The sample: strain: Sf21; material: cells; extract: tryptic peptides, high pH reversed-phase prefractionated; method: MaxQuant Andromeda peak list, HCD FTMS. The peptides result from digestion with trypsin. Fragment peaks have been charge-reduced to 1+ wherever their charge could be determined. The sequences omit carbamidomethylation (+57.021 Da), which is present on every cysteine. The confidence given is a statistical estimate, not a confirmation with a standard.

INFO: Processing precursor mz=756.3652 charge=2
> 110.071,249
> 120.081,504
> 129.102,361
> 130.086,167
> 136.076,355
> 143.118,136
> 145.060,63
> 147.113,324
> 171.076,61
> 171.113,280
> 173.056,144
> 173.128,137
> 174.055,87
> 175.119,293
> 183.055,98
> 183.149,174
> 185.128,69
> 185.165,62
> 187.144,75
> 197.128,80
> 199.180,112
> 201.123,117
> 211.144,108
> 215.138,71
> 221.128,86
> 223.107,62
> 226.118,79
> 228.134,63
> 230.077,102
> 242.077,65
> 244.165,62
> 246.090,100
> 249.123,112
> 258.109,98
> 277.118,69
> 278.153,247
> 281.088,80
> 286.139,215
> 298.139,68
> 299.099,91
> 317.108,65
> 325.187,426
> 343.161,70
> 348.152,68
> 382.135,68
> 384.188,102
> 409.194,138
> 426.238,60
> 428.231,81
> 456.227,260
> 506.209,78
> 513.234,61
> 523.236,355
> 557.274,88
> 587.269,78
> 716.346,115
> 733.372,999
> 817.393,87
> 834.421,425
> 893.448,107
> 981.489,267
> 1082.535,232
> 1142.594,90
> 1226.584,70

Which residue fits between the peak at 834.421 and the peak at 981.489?
Measured gap 147.068 versus residue mass 147.068: a match to phenylalanine (F).

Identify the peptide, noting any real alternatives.
LGDGSTFTPINMMK
Chance of being right: 99%

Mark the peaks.
147.113 is y1; 278.153 is y2; 409.194 is y3; 523.236 is y4; 733.372 is y6; 834.421 is y7; 981.489 is y8; 1082.535 is y9; 1226.584 is y11; 171.113 is b2; 286.139 is b3; 343.161 is b4; 129.102 is y1-H2O; 130.086 is y1-NH3; 506.209 is y4-NH3; 716.346 is y6-NH3; 817.393 is y7-NH3; 513.234 is b6-H2O; 143.118 is a2; 145.060 is internal-GS; 173.056 is internal-GD; 183.149 is internal-PI-CO; 211.144 is internal-PI; 221.128 is internal-TF-CO; 228.134 is internal-IN; 230.077 is internal-GDG; 246.090 is internal-NM; 249.123 is internal-TF; 317.108 is internal-GDGS; 325.187 is internal-PIN; 426.238 is internal-TPIN; 456.227 is internal-PINM; 587.269 is internal-PINMM; 120.081 is imm F

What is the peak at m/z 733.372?
m/z 733.372 corresponds to y6, i.e. the last 6 residues (PINMMK), charge 1+.

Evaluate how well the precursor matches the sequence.
The theoretical value, m/z 756.3653, yields a relative error of -0.1 ppm.

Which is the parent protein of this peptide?
BRISC and BRCA1-A complex member 1 (LOC118268406, A0A9R0D3T9, Spodoptera frugiperda), residues 79 to 92 (shared; other genes: 1).